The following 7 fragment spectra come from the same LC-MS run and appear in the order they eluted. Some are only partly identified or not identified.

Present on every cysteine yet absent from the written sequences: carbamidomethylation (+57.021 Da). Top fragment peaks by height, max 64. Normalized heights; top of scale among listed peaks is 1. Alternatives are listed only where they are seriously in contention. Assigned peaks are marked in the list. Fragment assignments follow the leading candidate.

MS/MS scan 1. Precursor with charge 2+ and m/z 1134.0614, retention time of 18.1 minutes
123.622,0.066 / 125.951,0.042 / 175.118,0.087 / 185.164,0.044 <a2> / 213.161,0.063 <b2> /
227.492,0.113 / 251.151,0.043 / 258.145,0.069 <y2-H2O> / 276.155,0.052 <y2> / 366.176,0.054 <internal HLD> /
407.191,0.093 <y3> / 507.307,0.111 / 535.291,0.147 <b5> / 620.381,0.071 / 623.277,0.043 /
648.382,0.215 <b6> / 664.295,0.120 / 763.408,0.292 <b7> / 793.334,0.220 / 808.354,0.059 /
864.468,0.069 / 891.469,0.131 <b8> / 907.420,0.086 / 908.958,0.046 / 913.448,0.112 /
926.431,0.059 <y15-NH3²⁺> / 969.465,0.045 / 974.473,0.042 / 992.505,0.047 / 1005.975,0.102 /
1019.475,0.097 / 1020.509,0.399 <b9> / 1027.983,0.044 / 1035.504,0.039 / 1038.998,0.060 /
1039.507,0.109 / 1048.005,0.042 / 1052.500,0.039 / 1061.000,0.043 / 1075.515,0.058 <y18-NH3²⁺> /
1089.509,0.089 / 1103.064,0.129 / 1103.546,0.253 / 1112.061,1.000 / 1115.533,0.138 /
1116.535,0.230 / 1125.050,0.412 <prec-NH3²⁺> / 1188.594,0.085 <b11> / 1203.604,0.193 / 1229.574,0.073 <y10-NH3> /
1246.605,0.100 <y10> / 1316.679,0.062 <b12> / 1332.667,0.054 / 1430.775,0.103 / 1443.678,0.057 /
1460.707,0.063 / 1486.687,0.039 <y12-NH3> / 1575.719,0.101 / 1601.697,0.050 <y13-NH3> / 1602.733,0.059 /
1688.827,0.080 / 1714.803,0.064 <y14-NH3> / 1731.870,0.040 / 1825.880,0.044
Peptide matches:
* VLGQHLDQEPAKREEQ[+0.9840]MEK isolated at M+1 - fairly high, 90%
Backbone bonds with an ion: 10 of 18 | Order not shown by the fragments: V1-L2, G3-H5, P10-A11, R13-Q16, E18-K19

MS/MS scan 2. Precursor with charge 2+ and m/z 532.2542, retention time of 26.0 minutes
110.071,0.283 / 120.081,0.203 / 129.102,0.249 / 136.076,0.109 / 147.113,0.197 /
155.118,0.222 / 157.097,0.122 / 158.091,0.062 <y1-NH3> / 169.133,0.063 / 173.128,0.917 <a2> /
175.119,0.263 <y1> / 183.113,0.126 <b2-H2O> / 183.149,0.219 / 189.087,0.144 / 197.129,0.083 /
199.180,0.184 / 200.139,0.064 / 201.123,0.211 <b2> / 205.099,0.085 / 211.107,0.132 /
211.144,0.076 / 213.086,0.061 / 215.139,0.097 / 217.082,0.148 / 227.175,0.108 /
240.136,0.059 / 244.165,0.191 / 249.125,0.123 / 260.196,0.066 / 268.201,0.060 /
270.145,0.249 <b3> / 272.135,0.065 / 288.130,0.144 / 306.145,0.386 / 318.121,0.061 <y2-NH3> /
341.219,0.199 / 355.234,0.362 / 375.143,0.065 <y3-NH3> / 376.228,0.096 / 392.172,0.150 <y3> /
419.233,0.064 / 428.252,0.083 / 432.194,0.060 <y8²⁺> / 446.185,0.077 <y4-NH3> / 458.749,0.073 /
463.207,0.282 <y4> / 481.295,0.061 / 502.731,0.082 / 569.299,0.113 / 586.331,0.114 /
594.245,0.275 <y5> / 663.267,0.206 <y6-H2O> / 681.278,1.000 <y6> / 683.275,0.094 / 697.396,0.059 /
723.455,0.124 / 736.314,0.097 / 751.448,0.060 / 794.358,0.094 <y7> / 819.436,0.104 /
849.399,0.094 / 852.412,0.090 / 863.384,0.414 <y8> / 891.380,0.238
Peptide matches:
* SIS[-18.0106]ISMAGCR - fairly high, 90%
Backbone bonds with an ion: 7 of 9 | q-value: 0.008 | Order not shown by the fragments: S1-I2, G8-C9

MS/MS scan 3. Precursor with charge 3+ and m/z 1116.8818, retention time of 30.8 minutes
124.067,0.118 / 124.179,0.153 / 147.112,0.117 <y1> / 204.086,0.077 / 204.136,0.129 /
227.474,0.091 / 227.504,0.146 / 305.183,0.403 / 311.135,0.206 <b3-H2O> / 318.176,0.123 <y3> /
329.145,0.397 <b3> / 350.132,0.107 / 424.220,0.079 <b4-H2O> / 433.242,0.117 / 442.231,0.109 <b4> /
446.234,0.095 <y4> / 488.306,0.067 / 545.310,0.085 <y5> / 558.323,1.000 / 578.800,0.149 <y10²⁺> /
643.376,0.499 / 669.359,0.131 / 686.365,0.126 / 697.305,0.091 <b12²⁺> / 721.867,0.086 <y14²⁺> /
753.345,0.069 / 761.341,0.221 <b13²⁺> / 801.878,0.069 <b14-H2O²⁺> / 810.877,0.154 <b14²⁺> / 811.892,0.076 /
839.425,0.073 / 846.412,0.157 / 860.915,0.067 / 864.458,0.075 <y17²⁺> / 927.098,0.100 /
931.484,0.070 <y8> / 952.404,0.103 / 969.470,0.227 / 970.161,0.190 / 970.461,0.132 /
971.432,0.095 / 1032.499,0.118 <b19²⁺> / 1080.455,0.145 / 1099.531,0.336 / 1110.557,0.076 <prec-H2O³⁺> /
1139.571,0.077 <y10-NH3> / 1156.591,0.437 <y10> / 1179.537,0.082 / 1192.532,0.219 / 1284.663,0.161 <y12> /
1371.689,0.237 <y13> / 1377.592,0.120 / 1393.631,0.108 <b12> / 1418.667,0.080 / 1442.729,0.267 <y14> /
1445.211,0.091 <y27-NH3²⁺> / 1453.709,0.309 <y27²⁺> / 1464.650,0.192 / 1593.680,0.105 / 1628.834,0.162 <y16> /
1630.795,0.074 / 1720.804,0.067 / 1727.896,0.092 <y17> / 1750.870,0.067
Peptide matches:
* EAQLPSCHNNELQVVSVASGAPQKEEVQGNK isolated at M+1 - high, 99%
Backbone bonds with an ion: 15 of 30 | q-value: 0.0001 | Order not shown by the fragments: E1-Q3, P5-L12, S16-V17, G20-A21, P22-Q23, K24-E26, G29-N30

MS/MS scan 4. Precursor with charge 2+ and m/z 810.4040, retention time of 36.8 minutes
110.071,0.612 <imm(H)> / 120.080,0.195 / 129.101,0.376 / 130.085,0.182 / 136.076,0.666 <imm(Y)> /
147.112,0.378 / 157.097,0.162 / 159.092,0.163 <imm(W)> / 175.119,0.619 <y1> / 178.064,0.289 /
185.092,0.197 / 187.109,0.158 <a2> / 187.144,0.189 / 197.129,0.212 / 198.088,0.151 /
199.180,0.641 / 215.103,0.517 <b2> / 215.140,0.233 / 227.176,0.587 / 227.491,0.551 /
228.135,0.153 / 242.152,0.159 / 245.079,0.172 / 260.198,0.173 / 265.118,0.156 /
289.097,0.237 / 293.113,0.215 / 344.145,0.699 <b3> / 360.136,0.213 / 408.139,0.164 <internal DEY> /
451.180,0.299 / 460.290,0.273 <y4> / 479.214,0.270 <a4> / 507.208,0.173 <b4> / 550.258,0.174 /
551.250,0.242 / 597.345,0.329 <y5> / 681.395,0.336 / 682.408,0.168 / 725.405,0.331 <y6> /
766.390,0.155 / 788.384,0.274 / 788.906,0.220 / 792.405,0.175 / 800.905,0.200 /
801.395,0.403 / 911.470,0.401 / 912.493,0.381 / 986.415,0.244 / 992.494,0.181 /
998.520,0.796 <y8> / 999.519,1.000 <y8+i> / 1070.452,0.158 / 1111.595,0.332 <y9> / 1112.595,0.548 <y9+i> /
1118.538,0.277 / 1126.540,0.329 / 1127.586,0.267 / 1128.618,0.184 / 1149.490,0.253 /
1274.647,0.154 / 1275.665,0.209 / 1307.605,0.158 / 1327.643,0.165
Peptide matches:
* VDEYLSWQHTALR isolated at M+2 - high, 99%
Backbone bonds with an ion: 8 of 12 | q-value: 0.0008 | Order not shown by the fragments: V1-D2, S6-W7, T10-L12

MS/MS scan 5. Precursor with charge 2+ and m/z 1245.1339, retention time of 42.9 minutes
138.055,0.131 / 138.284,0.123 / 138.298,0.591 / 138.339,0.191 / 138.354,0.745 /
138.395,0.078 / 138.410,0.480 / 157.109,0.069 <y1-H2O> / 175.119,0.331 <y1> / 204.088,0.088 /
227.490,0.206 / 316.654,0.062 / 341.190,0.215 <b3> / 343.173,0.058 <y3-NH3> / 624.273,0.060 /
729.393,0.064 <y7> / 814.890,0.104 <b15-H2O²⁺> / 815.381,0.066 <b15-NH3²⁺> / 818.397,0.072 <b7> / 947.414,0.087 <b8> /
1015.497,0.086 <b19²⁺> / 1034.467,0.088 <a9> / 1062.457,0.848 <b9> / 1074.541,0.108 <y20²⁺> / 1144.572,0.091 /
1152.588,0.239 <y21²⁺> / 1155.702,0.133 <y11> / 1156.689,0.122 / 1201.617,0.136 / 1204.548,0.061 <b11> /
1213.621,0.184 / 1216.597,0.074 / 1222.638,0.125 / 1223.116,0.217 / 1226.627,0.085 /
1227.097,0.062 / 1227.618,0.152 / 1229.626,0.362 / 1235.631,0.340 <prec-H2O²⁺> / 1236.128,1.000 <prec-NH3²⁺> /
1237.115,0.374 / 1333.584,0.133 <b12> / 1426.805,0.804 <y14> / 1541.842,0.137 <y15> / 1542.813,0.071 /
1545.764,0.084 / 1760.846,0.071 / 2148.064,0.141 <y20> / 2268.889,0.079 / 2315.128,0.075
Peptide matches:
* SPRPHNEEDAAELVTIAQAVNAR isolated at M+1 - fairly high, 90%
Backbone bonds with an ion: 10 of 22 | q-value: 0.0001 | Order not shown by the fragments: S1-P2, P4-E7, L13-I16, A17-A19, V20-A22

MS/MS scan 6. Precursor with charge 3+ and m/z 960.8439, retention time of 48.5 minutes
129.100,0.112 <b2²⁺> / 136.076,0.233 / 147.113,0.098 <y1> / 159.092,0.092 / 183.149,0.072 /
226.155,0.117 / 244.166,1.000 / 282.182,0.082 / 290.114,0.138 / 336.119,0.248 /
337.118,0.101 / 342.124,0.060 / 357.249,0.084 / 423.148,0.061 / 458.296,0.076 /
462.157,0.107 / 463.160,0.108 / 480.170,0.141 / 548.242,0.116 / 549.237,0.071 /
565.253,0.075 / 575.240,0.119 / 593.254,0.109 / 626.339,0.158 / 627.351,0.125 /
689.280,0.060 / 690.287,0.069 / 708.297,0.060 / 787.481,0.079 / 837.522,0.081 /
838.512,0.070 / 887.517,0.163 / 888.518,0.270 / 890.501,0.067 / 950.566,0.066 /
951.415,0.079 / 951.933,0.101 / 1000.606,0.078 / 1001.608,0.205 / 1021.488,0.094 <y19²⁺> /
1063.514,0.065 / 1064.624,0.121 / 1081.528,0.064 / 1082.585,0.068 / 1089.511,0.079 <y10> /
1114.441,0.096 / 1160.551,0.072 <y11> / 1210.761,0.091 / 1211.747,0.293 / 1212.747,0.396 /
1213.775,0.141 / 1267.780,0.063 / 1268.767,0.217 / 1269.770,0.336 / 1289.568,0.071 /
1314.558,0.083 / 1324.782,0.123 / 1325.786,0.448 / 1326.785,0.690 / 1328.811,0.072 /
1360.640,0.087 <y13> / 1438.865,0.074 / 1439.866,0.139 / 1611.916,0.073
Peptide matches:
* KKPALVSIPEDIVQAEAGGMHTVCLSK isolated at M+2 - low, 60%
* another sequence or form - low, 40%

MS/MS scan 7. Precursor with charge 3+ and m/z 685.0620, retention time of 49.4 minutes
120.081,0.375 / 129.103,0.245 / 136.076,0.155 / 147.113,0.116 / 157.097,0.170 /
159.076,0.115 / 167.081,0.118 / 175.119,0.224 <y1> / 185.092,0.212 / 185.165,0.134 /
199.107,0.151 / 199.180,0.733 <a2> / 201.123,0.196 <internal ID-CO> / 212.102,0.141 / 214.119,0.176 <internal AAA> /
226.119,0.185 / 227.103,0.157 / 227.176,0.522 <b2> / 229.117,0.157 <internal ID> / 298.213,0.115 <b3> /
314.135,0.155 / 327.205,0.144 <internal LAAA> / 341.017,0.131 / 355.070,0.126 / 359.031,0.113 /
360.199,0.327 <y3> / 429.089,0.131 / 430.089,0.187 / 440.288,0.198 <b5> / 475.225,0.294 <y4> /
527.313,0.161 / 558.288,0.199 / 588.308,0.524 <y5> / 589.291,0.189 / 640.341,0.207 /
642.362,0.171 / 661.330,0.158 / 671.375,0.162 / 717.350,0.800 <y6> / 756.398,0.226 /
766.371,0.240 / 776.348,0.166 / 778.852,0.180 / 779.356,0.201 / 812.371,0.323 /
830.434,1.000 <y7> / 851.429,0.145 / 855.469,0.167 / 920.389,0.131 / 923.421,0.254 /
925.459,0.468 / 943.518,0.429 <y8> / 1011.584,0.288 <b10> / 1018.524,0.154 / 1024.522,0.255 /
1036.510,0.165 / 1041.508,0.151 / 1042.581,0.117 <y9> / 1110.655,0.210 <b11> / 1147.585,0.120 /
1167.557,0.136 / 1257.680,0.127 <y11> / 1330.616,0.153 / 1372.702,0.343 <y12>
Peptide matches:
* ILAAAIKN[+0.9840]SQVILEIDNAR - fairly high, 95%
Backbone bonds with an ion: 13 of 18 | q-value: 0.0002 | Order not shown by the fragments: I6-K7, S9-Q10, N17-A18

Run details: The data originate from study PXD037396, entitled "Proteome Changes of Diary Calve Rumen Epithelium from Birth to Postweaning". The specimen is from Bos taurus. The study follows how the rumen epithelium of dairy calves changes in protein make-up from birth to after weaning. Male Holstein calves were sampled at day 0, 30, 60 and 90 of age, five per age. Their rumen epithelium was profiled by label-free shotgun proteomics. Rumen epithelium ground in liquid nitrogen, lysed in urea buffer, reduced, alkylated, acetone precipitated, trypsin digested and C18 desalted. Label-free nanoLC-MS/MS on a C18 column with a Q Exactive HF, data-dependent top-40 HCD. Experimental condition: strain: Holstein; material: rumen epithelium. Cleaved with trypsin. MS2 spectra: HCD, acquired on Q Exactive HF.